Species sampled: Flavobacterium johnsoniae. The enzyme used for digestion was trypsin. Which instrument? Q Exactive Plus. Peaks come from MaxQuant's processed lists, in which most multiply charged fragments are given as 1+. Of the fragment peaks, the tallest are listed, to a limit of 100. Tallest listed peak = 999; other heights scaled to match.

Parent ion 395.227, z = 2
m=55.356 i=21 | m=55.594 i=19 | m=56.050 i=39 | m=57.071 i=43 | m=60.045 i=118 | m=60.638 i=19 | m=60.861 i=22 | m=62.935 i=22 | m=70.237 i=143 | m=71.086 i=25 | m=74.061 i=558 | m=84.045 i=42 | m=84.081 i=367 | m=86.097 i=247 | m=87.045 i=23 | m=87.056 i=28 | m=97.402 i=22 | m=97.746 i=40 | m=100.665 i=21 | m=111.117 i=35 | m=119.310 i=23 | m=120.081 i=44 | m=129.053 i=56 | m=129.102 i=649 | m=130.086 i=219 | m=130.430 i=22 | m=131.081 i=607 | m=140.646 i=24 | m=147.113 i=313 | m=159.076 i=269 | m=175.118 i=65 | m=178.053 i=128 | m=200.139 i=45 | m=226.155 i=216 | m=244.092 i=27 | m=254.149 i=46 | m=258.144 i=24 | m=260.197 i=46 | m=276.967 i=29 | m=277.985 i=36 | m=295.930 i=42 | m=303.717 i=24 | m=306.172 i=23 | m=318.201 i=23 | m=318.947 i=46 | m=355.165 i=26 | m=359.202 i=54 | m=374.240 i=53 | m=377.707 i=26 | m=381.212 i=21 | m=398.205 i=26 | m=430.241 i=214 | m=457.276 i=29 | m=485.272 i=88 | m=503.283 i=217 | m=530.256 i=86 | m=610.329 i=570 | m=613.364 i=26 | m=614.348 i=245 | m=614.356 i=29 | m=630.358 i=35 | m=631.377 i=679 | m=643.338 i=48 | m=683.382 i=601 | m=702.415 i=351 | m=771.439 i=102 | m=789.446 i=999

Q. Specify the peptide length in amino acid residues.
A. The peptide is 7 residues long.

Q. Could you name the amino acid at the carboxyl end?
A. That is lysine (K).

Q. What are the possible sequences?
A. SAKENIK, probability 99%

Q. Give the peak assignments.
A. 60.045 = a_1 | 84.045 = immonium E-H2O | 84.081 = immonium K-NH3 | 86.097 = immonium L/I | 87.056 = immonium N | 129.102 = y_1-H2O | 130.086 = y_1-NH3 | 131.081 = a_2 | 147.113 = y_1 | 159.076 = b_2 | 260.197 = y_2 | 374.240 = y_3 | 398.205 = b_4-H2O | 485.272 = y_4-H2O | 503.283 = y_4 | 530.256 = b_5 | 613.364 = y_5-H2O | 614.348 = y_5-NH3 | 631.377 = y_5 | 643.338 = b_6 | 702.415 = y_6 | 789.446 = p

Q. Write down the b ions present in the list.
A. b2, b5 and b6.